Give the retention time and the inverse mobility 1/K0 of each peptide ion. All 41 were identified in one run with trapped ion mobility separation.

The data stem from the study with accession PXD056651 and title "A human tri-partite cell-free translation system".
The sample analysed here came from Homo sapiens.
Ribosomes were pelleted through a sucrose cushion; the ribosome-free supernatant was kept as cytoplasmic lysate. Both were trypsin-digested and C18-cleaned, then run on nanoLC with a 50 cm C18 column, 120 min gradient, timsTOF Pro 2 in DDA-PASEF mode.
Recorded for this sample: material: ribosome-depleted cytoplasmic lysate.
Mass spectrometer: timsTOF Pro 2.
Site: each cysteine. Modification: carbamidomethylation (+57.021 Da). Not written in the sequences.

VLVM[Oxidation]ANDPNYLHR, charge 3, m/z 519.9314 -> 1/K0 0.775, RT 44.6 min
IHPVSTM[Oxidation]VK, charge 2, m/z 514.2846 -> 1/K0 0.866, RT 18.1 min
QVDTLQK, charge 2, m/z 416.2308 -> 1/K0 0.773, RT 13.8 min
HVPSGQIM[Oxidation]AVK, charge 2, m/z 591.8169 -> 1/K0 0.915, RT 20.9 min
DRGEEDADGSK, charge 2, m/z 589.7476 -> 1/K0 0.835, RT 4.8 min
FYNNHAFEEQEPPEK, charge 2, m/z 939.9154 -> 1/K0 1.102, RT 37.0 min
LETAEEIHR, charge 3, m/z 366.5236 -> 1/K0 0.700, RT 19.4 min
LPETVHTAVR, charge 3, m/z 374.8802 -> 1/K0 0.728, RT 25.9 min
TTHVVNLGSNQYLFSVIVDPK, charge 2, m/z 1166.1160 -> 1/K0 1.275, RT 93.0 min
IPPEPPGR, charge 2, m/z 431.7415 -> 1/K0 0.832, RT 24.2 min
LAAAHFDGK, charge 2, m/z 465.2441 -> 1/K0 0.816, RT 19.6 min
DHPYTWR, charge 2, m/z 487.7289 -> 1/K0 0.811, RT 24.4 min
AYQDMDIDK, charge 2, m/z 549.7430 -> 1/K0 0.871, RT 31.5 min
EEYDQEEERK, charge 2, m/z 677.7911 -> 1/K0 0.917, RT 9.7 min
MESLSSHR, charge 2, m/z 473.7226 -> 1/K0 0.781, RT 11.1 min
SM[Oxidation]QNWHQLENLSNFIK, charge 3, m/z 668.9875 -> 1/K0 0.835, RT 80.3 min
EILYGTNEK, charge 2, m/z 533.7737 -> 1/K0 0.861, RT 30.6 min
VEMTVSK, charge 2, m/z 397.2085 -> 1/K0 0.740, RT 19.6 min
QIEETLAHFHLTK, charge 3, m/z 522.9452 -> 1/K0 0.786, RT 59.1 min
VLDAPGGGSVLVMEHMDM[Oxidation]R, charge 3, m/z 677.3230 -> 1/K0 0.886, RT 70.8 min
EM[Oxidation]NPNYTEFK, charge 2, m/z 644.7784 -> 1/K0 0.924, RT 35.0 min
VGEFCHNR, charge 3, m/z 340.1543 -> 1/K0 0.669, RT 11.6 min
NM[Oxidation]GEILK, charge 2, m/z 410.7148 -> 1/K0 0.820, RT 20.1 min
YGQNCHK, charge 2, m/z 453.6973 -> 1/K0 0.764, RT 1.9 min
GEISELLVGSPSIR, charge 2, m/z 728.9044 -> 1/K0 0.971, RT 80.1 min
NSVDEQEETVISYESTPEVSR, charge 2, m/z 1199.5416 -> 1/K0 1.212, RT 62.3 min
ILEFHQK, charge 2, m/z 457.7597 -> 1/K0 0.810, RT 26.1 min
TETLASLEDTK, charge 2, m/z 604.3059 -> 1/K0 0.910, RT 45.6 min
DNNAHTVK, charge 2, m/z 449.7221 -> 1/K0 0.779, RT 3.0 min
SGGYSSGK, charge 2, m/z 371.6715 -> 1/K0 0.712, RT 2.9 min
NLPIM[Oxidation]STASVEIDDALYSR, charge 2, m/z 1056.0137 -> 1/K0 1.202, RT 88.0 min
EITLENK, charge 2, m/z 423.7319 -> 1/K0 0.768, RT 24.6 min
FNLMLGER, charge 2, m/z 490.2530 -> 1/K0 0.816, RT 67.8 min
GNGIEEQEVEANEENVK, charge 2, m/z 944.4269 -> 1/K0 1.070, RT 37.9 min
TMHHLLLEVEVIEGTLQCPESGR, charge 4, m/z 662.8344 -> 1/K0 0.914, RT 91.1 min
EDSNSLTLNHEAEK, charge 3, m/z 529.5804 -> 1/K0 0.829, RT 23.3 min
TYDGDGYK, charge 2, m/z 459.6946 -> 1/K0 0.797, RT 12.9 min
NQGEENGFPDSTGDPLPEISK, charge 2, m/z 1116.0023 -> 1/K0 1.194, RT 71.8 min
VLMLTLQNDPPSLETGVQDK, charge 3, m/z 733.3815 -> 1/K0 0.967, RT 87.9 min
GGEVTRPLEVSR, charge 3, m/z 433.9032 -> 1/K0 0.734, RT 28.4 min
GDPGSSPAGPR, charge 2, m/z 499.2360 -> 1/K0 0.805, RT 11.5 min